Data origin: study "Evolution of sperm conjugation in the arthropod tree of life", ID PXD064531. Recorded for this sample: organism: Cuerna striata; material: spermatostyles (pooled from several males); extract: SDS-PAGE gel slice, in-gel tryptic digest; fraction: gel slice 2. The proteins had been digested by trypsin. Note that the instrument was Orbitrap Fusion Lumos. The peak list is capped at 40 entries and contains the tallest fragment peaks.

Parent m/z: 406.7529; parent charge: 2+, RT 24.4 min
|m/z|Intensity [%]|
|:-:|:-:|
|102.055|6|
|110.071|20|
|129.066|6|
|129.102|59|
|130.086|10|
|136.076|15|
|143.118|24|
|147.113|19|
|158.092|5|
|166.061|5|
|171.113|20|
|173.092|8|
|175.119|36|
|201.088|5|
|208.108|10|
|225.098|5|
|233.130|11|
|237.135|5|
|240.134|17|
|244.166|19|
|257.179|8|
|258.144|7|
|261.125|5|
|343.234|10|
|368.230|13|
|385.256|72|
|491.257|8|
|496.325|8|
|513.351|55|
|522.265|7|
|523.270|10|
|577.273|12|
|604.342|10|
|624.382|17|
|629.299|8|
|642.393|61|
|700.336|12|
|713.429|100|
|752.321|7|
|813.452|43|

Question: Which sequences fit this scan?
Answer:
* VAEKPLR 99%

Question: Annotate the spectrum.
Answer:
ion	m/z
y1	175.119
y3	385.256
y4	513.351
y4(2+)	257.179
y5	642.393
y6	713.429
b2	171.113
y1-17	158.092
y3-17	368.230
y4-17	496.325
y5-18	624.382
a2	143.118
int(AE-28)	173.092
int(AE)	201.088
int(EK-18)	240.134
int(EK)	258.144
Imm-E	102.055